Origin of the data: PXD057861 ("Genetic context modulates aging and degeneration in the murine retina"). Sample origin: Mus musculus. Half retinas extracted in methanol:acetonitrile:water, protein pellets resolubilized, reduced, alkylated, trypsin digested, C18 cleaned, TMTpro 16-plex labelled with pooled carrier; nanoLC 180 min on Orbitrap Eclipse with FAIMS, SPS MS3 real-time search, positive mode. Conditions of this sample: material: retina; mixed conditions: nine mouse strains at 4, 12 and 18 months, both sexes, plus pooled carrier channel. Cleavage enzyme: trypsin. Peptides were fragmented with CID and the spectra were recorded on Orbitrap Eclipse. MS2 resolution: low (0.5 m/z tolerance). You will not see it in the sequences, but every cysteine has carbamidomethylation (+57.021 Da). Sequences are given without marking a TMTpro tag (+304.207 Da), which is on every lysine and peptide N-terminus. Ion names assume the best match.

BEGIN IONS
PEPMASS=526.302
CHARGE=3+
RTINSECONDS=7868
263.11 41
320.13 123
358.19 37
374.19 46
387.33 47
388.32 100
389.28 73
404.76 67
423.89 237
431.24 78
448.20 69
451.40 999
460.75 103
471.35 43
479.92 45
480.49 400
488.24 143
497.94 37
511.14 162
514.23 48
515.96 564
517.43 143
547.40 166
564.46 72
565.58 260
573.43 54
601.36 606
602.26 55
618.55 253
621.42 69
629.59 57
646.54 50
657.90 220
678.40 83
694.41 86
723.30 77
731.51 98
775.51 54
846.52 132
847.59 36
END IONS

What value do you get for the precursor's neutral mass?
1575.884 Da [(m/z − 1.00728) × 3].

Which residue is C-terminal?
Residue: phenylalanine (F).

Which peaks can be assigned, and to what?
ion	m/z
y2	263.11
y3	320.13
y4	448.20
y5	547.40
y7	731.51
b3	646.54
b4	775.51
b4 2+	388.32
b5	846.52
b5 2+	423.89
b6 2+	480.49
b7 2+	515.96
b8 2+	565.58
b10 2+	657.90
y4-NH3	431.24
b6-H2O 2+	471.35
a3 or y6	618.55
b5 iso1	847.59

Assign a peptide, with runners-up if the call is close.
VEIEAIAVQGPF
ID confidence: 99%